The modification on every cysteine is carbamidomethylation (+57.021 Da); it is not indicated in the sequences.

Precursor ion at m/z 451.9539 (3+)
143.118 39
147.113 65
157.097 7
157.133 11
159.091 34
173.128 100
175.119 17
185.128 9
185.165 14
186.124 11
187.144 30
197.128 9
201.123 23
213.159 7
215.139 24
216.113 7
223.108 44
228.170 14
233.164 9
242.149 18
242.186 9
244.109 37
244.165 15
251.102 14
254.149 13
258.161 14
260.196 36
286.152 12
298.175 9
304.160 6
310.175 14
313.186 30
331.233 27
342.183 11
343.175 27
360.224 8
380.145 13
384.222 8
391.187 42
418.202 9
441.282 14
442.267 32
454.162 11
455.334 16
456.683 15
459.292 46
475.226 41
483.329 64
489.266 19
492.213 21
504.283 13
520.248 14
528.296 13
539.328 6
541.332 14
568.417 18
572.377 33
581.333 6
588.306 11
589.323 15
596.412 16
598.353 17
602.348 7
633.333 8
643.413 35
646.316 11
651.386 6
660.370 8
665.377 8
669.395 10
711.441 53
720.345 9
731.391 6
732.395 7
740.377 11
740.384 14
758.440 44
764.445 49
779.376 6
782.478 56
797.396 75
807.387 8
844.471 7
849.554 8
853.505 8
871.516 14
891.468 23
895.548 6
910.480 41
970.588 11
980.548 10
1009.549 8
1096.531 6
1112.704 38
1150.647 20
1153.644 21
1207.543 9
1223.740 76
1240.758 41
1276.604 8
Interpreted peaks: 1223.740 (y11-NH3); 147.113 (y1); 483.329 (b4); 782.478 (b7); 711.441 (b6); 459.292 (y4); 758.440 (y7); 1240.758 (y11); 1112.704 (y10); 260.196 (y2); 643.413 (y6); 572.377 (y5); 442.267 (y4-NH3); 313.186 (internal ALQ); 331.233 (y3); 242.149 (b2); 568.417 (a5); 596.412 (b5); 455.334 (a4); 441.282 (y4-H2O); 871.516 (y8); 970.588 (y9); 233.164 (b4-H2O++); 242.186 (y2-H2O); 853.505 (y8-H2O); 384.222 (internal ALQA)
Potential peptides:
* LQK[Methyl]VLDALQAIK, probability 0.90
Modified residues: methylation on K3; Error: +0.5 ppm; From protein: Carbonic anhydrase 1 (CA1, P00915); Position in protein: 158-169; Precursor neutral mass: 1352.840 Da; Order not fixed by the main ion series: none

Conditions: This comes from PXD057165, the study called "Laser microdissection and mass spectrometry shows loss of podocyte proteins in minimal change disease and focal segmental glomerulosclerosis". Origin (species): Homo sapiens. The digest was prepared with trypsin. The experiment used Q Exactive as its mass spectrometer.